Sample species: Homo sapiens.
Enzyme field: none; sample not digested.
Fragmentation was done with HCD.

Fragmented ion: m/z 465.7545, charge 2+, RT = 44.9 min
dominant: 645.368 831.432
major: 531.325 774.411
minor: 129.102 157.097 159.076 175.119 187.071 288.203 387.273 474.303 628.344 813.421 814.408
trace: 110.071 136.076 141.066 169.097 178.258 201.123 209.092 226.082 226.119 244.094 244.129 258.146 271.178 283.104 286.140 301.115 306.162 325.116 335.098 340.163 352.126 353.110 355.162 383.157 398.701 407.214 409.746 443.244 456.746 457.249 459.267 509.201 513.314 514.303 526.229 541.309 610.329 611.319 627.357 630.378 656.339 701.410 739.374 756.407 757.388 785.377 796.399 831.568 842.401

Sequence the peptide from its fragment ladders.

Neutral mass 929.494 Da (precursor m/z 465.7545, 2+).

The y ions, taken from the C-terminus, build up from water plus a proton (19.018):
y1 175.119: +156.101 = R
y2 288.203: +113.084 = L/I
y3 387.273: +99.070 = V
y4 474.303: +87.030 = S
y5 531.325: +57.022 = G
y6 645.368: +114.043 = N
y7 774.411: +129.043 = E
y8 831.432: +57.021 = G
Subtracting the last y ion from MH+: 99.07 = V

b series read N-terminus first; origin at a proton (1.007):
b ion 157.097: +156.090 = perhaps R, or G + V (order unknown)
b ion 286.140: +129.043 = E

The spectrum is assigned to VGENGSVLR, calculated mass 929.493 Da. These steps cannot tell L from I.

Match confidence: 99%
Assignments: y8 = 831.432 | y6 = 645.368 | y5 = 531.325 | y7 = 774.411 | b2 = 157.097 | y8-NH3 = 814.408 | y1 = 175.119 | y2 = 288.203 | y4 = 474.303 | int GE = 187.071 | y3 = 387.273 | y6-NH3 = 628.344 | a2 = 129.102 | y8-H2O = 813.421 | int GE-CO = 159.076 | y7-NH3 = 757.388 | b3 = 286.140 | int EN-H2O = 226.082 | int GEN = 301.115 | y7-H2O = 756.407 | y2-NH3 = 271.178 | a3 = 258.146 | y8-H2O(2+) = 407.214 | y5-H2O = 513.314 | y6-H2O = 627.357 | int EN = 244.094 | b6-H2O = 526.229 | int GSV-H2O = 226.119 | b4-NH3 = 383.157 | int GEN-H2O = 283.104 | y5-NH3 = 514.303 | precursor-H2O(2+)+i = 457.249 | int GSV = 244.129 | precursor-H2O(2+) = 456.746